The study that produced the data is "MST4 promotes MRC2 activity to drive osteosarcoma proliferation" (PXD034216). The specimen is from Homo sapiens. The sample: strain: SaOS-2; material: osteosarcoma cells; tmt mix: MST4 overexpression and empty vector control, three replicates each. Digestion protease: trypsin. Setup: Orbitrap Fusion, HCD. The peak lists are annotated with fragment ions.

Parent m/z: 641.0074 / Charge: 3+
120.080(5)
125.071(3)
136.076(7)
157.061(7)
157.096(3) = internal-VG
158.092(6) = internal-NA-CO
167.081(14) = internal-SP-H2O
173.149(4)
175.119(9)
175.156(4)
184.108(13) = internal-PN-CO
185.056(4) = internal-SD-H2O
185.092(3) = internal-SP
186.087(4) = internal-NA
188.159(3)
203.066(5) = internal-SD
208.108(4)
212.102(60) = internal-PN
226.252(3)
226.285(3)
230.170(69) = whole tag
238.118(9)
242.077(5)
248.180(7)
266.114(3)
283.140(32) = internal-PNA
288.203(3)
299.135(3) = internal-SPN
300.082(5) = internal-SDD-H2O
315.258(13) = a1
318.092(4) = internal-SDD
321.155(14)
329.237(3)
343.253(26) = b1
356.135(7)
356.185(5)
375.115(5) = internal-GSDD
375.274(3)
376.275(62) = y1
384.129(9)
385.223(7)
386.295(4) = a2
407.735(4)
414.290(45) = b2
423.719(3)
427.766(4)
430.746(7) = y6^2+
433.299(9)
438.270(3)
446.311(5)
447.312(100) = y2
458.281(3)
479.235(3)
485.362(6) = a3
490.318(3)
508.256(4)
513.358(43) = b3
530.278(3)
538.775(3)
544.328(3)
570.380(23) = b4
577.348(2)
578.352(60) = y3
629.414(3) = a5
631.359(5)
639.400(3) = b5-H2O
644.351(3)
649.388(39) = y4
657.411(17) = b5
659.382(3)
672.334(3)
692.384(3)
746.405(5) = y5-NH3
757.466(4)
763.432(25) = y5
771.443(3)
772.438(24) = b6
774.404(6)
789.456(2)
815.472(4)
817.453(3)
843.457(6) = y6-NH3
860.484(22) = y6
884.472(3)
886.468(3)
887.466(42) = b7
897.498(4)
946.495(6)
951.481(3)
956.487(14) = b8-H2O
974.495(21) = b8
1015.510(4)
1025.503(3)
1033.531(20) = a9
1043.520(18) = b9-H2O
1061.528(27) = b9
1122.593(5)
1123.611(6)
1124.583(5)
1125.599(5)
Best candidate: (tmt)-IAVGSDDSSPNAMAK(tmt) (0.99)
Modifications: a TMT 6/10/11-plex tag on the N-terminus and a TMT 6/10/11-plex tag on K15
Elemental formula: C75[13C]8H139N19[15N]2O28S
Theoretical neutral mass: 1920.0028 Da
Explained intensity: 78%
Bond coverage: 14 of 14
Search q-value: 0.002
Source protein: Nucleoporin SEH1 (SEH1L, Q96EE3)
Position in protein: 182-196
Protein's organism: Homo sapiens
Precursor neutral mass: 1920.000 Da
Termini: one end was not made by the enzyme
Residues whose order the peaks leave open: none